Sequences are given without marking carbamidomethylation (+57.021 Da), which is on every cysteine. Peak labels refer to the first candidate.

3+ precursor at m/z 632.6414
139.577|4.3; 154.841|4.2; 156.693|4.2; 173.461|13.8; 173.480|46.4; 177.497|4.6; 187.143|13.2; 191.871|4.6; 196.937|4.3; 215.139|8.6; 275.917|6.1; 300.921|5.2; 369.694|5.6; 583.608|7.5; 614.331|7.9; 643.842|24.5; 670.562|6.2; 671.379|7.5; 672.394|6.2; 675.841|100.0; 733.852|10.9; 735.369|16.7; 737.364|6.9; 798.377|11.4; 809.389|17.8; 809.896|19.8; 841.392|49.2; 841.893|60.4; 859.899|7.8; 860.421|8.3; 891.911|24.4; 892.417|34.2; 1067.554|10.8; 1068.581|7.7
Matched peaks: y7 735.37, y10 +GFK 1067.55, y13++ +PGE 675.84, y16++ +SED 841.39, y17++ +T 891.91, b2 +IT 215.14, y13-CH4SO++ 643.84, y16-CH4SO++ 809.39, a2 187.14, y16-CH4SO++ iso1 809.90, y16++ iso1 841.89, y17++ iso1 892.42
Best match: ITSEDPGEGFKPSSGM[Oxidation]IK
Match probability: 0.90
Elemental formula: C81H130N20O30S; Precursor mass error: +2.2 ppm; Cleavages seen: 5 of 17; Source protein: Acetyl-CoA/biotin carboxylase (cut6, B6K3W9); Protein positions: 487-504; Observed mass: 1894.902 Da

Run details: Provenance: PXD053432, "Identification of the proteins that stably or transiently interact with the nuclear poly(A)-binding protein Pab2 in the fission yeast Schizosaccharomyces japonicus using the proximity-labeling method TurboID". The sample analysed here came from Schizosaccharomyces japonicus. Conditions of this sample: material: vegetative cells; genotype: Pab2-TurboID fusion; treatment: bait: Pab2-TurboID proximity labeling; extract: streptavidin enrichment of biotinylated proteins. Peptides were produced with trypsin as the protease. Acquired on Orbitrap Fusion with HCD.